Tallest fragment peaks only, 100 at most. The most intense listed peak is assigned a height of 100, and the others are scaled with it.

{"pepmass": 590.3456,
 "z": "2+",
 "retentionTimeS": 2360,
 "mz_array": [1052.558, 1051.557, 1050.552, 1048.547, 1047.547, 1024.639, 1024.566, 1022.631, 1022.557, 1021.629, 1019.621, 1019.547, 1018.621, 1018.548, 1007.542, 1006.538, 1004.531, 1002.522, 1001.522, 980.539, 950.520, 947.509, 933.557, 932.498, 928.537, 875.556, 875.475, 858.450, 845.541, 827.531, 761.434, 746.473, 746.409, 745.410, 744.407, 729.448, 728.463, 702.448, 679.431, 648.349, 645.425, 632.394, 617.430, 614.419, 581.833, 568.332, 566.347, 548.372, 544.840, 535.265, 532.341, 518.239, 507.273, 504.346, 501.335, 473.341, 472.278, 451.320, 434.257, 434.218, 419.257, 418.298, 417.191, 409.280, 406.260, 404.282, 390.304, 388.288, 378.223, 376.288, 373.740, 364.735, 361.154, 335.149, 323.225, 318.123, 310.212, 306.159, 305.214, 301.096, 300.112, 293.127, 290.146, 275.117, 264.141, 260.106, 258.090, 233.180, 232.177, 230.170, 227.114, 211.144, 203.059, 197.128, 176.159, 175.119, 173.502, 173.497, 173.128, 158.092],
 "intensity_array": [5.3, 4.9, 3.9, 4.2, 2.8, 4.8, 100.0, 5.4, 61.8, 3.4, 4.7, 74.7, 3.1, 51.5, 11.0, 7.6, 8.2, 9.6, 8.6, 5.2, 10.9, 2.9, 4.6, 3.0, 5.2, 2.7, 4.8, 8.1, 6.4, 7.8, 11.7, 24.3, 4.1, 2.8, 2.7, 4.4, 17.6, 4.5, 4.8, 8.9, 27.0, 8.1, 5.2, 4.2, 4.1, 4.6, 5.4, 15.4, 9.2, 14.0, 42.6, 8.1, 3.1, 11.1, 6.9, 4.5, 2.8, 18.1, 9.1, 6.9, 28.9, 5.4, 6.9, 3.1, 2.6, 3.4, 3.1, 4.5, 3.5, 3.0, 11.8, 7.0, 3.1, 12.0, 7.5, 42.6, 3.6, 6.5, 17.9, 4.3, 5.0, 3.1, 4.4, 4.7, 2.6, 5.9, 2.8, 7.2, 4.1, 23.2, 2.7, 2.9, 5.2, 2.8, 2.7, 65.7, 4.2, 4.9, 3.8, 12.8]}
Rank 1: [+304.2071]-NLITVC[+57.0215]R, 0.99
Elemental formula: C44[13C]7H91N13[15N]2O14S
Intensity explained: 36%
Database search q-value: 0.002
Neutral mass: 1178.677 Da
Fragment annotation: 175.119 y1; 335.149 y2; 434.218 y3; 535.265 y4; 648.349 y5; 761.434 y6; 419.257 b1; 532.341 b2; 645.425 b3; 746.473 b4; 845.541 b5; 158.092 y1-NH3; 318.123 y2-NH3; 417.191 y3-NH3; 518.239 y4-NH3; 744.407 y6-NH3; 728.463 b4-H2O; 729.448 b4-NH3; 827.531 b5-H2O; 504.346 a2; 617.430 a3; 581.833 precursor-NH3++; 361.154 TVC[+57.0215] internal; 305.214 cleaved tag

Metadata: Organism(s): Rattus norvegicus. The sample: material: whole brain. The enzyme used for digestion was trypsin. For these measurements the instrument was Orbitrap Fusion and fragmentation was done by HCD.